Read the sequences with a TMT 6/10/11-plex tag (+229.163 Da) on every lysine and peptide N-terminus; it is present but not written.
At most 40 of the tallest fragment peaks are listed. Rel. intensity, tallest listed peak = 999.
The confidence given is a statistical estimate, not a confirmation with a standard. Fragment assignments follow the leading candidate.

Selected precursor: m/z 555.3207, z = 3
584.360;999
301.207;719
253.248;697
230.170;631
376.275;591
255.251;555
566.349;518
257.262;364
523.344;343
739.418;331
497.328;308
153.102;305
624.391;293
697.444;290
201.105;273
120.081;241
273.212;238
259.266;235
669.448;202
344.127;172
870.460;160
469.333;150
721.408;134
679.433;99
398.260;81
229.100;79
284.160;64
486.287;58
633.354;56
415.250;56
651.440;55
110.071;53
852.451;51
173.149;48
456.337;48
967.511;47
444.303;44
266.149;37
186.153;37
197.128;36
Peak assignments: 120.081 -> imm. F; 197.128 -> internal-PV; 201.105 -> internal-PM-CO; 229.100 -> internal-PM; 230.170 -> whole tag; 266.149 -> internal-PVS-H2O; 273.212 -> a1+; 284.160 -> internal-PVS; 301.207 -> b1+; 344.127 -> internal-PMD; 376.275 -> y1+; 398.260 -> b2+; 469.333 -> a3+; 497.328 -> b3+; 523.344 -> y2+; 566.349 -> b4-H2O+; 584.360 -> b4+; 624.391 -> y3+; 669.448 -> a5+; 679.433 -> b5-H2O+; 697.444 -> b5+; 721.408 -> y4-H2O+; 739.418 -> y4+; 852.451 -> y5-H2O+; 870.460 -> y5+; 967.511 -> y6+
ID: APVSLPMDTFK
Estimated confidence: 99%
Modified residues: only the fixed ones
Theoretical neutral mass: 1662.9421 Da
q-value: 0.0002
Protein: Aminoaldehyde dehydrogenase 2, peroxisomal (AMADH2, Q93YB2)
Taxon: Pisum sativum
Order not shown by the fragments: none

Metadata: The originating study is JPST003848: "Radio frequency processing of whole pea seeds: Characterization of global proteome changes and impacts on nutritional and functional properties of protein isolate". The sample was taken from Lathyrus oleraceus subsp. oleraceus. Protein isolate from pea seeds, TMT labelling, fractionation into 8 fractions per plex, LC-MS/MS on Q Exactive. Sample conditions: material: seed protein isolate. Proteins were subjected to digestion with trypsin. These spectra were measured on Q Exactive.